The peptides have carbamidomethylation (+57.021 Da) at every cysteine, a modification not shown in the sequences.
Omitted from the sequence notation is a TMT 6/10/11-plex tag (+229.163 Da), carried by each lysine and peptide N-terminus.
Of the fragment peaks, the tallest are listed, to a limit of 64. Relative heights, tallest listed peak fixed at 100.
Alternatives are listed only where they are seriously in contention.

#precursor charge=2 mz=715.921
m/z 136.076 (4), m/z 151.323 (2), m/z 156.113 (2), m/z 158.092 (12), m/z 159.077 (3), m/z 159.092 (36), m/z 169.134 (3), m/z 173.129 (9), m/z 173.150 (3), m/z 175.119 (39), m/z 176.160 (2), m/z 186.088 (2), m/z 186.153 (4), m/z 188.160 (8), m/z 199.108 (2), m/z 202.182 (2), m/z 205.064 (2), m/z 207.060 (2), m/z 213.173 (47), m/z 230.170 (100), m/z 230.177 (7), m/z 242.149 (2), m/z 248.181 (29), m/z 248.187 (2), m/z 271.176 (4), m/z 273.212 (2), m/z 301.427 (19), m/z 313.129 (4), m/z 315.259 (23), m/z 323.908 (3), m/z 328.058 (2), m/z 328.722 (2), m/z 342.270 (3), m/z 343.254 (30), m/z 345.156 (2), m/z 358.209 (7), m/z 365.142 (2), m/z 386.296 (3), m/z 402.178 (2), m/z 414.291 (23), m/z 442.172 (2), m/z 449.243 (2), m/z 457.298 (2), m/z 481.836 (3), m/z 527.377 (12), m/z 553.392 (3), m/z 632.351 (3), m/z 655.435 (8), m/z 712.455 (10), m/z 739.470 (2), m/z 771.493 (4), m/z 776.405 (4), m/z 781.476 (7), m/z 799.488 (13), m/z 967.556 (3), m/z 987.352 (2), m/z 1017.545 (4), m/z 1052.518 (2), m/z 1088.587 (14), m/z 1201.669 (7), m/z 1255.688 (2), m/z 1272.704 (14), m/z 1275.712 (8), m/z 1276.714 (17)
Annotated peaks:
230.170  whole tag
175.119  y1
159.092  imm W
343.254  b1
315.259  a1
414.291  b2
1088.587  y10
799.488  b6
158.092  y1-NH3
527.377  b3
712.455  b5
655.435  b4
358.209  y3-NH3
781.476  b6-H2O
271.176  y2-NH3
771.493  a6
776.405  y7
1017.545  y9
632.351  y5
386.296  a2
967.556  b7-H2O
159.077  int(AS)
242.149  int(LQ)
345.156  int(SWA)
186.088  int(QG)
402.178  int(GSWA)
Sequence: IALQGSWASLR (prob. 99%)
Mods: only the fixed ones
Molecular formula: C62[13C]4H108N17[15N]O17
Share of listed intensity explained: 61%
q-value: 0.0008
Protein match: Voltage-dependent T-type calcium channel subunit alpha (Cacna1i, E9Q7P2)
Position in protein: 1965-1975
Precursor neutral mass: 1429.827 Da

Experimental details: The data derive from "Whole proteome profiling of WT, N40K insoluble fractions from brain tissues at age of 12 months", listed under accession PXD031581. Sample species: Mus musculus. Sample details: run type: fraction series; material: hippocampus; time: 12 months of age; extract: RIPA-insoluble fraction (8 M urea, 2% SDS); tmt mix: wild type and N40K transgenic; fraction: 32. Enzyme: trypsin. Instrument: Q Exactive HF (fragmentation by HCD).